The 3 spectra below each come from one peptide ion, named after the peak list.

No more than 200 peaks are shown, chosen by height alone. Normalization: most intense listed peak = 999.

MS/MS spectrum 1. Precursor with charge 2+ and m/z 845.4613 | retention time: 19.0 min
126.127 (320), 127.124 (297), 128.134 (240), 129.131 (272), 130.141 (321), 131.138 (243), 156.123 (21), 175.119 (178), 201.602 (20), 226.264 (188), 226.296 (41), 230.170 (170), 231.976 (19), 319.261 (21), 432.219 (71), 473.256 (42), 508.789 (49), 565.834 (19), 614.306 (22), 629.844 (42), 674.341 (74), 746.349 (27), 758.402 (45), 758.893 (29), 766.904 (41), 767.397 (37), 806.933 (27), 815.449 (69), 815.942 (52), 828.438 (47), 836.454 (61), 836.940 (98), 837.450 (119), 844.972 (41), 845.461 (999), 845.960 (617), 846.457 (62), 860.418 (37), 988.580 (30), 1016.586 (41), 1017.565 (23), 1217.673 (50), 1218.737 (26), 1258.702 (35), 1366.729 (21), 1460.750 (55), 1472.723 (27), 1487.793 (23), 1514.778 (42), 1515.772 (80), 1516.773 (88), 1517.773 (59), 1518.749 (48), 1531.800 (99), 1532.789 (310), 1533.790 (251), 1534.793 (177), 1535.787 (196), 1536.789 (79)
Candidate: [TMT6plex]-NEK[TMT6plex]GEIEQER
Confidence in the match: fairly confident, 95%
Elemental formula: C65[13C]8H122N18[15N]2O25; Explained intensity: 64%; Backbone bonds with an ion: 5 of 9; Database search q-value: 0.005
Fragment ions: tag reporter (126.127); tag reporter (127.124); tag reporter (128.134); tag reporter (129.131); tag reporter (130.141); tag reporter (131.138); y1 (175.119); intact tag (230.170); y3 (432.219); b2 (473.256); b5(2+) (508.789); b7(2+) (629.844); y5 (674.341); b9(2+) (758.402); prec-H2O(2+) (836.454); prec-NH3(2+) (836.940); prec(2+) (845.461); prec(2+) 13C (845.960); prec(2+) 13C2 (846.457); y7 (860.418); a5 (988.580); b5 (1016.586); y8 (1217.673); b7 (1258.702)

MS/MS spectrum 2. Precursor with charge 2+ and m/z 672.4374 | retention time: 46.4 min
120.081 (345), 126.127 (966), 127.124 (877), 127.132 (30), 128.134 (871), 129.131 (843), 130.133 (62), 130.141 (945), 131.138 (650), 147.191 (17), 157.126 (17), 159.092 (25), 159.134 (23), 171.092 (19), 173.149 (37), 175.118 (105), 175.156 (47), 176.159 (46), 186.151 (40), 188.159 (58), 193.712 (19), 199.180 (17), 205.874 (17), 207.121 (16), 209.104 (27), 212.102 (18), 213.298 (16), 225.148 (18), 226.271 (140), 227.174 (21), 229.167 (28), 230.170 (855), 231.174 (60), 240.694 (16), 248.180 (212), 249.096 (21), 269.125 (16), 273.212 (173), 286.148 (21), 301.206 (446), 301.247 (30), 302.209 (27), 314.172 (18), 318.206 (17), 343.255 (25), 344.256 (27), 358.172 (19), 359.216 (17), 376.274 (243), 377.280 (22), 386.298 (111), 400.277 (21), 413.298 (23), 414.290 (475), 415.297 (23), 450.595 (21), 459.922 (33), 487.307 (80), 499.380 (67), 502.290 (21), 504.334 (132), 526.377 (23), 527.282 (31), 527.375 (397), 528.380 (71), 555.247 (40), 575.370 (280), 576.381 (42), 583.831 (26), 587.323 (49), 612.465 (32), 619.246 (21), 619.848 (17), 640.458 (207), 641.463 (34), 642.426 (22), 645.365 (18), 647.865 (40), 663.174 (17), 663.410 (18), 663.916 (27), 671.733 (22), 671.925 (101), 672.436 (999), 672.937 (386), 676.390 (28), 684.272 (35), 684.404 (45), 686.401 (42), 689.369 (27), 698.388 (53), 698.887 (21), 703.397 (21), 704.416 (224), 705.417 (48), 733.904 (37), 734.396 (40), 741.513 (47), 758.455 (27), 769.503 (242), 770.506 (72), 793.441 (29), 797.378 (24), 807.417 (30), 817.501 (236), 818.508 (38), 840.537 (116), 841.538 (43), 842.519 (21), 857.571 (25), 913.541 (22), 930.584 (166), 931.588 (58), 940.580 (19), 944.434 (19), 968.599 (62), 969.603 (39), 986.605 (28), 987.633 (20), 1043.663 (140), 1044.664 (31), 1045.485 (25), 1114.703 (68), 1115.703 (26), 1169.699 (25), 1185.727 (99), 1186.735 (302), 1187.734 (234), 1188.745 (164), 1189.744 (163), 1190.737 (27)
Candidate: [TMT6plex]-ALLLEAQK[TMT6plex]
Confidence in the match: confident, 99%
Elemental formula: C56[13C]8H112N12[15N]2O16; Explained intensity: 76%; Backbone bonds with an ion: 7 of 7; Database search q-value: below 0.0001
Fragment ions: tag reporter (126.127); tag reporter (127.124); tag reporter (127.132); tag reporter (128.134); tag reporter (129.131); tag reporter (130.133); tag reporter (130.141); tag reporter (131.138); internal-LL-CO (199.180); internal-LL (227.174); intact tag (230.170); intact tag 13C (231.174); a1 (273.212); b1 (301.206); b1 13C (302.209); internal-LEA (314.172); y1 (376.274); y1 13C (377.280); a2 (386.298); b2 (414.290); b2 13C (415.297); y2-NH3 (487.307); a3 (499.380); y2 (504.334); b3 (527.375); b3 13C (528.380); y3 (575.370); a4 (612.465); b4 (640.458); b4 13C (641.463); prec-NH3(2+) (663.916); prec(2+) (672.436); prec(2+) 13C (672.937); y4-H2O (686.401); y4 (704.416); y4 13C (705.417); b5 (769.503); b5 13C (770.506); y5 (817.501); y5 13C (818.508); b6 (840.537); b6 13C (841.538); y6 (930.584); y6 13C (931.588); b7 (968.599); b7 13C (969.603); y7 (1043.663); y7 13C (1044.664)

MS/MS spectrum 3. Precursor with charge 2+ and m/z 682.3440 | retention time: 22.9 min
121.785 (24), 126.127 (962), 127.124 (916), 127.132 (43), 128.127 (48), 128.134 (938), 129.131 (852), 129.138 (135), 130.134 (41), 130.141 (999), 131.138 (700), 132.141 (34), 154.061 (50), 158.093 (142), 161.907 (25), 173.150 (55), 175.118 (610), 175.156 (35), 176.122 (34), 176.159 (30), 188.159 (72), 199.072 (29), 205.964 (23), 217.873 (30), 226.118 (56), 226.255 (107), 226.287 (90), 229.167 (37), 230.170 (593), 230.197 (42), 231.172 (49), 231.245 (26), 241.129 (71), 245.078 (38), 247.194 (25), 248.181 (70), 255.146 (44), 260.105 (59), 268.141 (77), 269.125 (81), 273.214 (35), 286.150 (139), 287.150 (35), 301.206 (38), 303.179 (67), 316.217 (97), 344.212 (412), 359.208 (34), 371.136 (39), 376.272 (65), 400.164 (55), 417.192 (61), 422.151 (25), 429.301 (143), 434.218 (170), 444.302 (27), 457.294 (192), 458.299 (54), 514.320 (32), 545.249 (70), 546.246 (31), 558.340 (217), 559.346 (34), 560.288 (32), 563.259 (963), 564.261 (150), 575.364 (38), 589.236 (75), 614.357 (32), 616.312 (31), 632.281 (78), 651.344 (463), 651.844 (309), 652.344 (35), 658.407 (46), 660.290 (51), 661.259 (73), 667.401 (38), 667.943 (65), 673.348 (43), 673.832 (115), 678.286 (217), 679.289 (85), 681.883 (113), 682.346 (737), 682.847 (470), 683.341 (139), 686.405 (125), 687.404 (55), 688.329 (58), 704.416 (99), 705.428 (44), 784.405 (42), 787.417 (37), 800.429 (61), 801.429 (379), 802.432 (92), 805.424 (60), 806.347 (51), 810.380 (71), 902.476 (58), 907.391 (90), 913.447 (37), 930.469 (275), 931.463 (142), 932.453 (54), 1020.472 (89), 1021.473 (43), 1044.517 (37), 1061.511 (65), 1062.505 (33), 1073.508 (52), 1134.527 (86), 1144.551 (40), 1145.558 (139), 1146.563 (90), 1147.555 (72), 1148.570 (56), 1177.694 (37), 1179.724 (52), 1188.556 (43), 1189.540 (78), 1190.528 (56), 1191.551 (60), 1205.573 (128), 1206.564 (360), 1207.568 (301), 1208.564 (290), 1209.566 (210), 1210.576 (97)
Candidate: [TMT6plex]-NLTQDEMQR
Confidence in the match: confident, 99%
Elemental formula: C52[13C]4H95N16[15N]O20S; Explained intensity: 69%; Backbone bonds with an ion: 8 of 8; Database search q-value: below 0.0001; Organism: Homo sapiens
Fragment ions: tag reporter (126.127); tag reporter (127.124); tag reporter (127.132); tag reporter (128.127); tag reporter (128.134); tag reporter (129.131); tag reporter (129.138); tag reporter (130.134); tag reporter (130.141); tag reporter (131.138); tag reporter 13C (132.141); y1-NH3 (158.093); y1 (175.118); y1 13C (176.122); intact tag (230.170); intact tag 13C (231.172); internal-DE (245.078); internal-MQ (260.105); y2-NH3 (286.150); y2 (303.179); a1 (316.217); b1 (344.212); y3-NH3 (417.192); a2 (429.301); y3 (434.218); b2 (457.294); b2 13C (458.299); y4-H2O (545.249); b3 (558.340); b3 13C (559.346); y4 (563.259); y4 13C (564.261); a4 (658.407); y5-NH3 (661.259); prec-NH3(2+) (673.832); y5 (678.286); y5 13C (679.289); prec(2+) (682.346); prec(2+) 13C (682.847); b4 (686.405); b4 13C (687.404); b5-NH3 (784.405); b5 (801.429); b5 13C (802.432); y6 (806.347); a6 (902.476); y7 (907.391); b6-NH3 (913.447); b6 (930.469); y8 (1020.472); y8 13C (1021.473); b7 (1061.511); b7 13C (1062.505)

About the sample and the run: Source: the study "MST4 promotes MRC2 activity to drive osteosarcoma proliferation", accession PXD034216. Sample origin: Homo sapiens. The sample: strain: SaOS-2; material: osteosarcoma cells; tmt mix: MST4 overexpression and empty vector control, three replicates each. The peptides result from digestion with trypsin. For these measurements the instrument was Orbitrap Fusion and fragmentation was done by HCD.